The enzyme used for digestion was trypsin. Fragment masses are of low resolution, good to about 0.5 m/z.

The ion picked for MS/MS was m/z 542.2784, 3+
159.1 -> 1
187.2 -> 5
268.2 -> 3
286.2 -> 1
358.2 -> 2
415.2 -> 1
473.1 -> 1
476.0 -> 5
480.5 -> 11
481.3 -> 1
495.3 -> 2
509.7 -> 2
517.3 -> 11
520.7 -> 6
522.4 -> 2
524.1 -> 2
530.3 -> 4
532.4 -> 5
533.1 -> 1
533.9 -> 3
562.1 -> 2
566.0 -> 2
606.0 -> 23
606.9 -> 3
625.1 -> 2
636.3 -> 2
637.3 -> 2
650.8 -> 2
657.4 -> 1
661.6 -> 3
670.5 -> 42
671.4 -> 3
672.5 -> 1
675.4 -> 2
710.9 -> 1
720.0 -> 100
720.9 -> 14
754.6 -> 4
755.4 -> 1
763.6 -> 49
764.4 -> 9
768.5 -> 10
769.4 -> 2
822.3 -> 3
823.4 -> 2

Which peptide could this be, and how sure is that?
VSVEFIKGEYDNPK, firm, 99%

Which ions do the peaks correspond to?
187.2: b2, 268.2: b3-H2O, 476.0: y8(2+), 480.5: y12(3+), 532.4: y9(2+), 606.0: y10(2+), 636.3: y5, 670.5: y11(2+), 720.0: y12(2+), 754.6: y13-H2O(2+), 763.6: y13(2+), 822.3: y7, 823.4: y7 13C

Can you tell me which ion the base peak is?
m/z 720.0 = y12(2+); the last 12 residues (VEFIKGEYDNPK), charge 2+.

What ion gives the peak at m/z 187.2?
What appears at m/z 187.2 is b2, namely the first 2 residues (VS), charge 1+.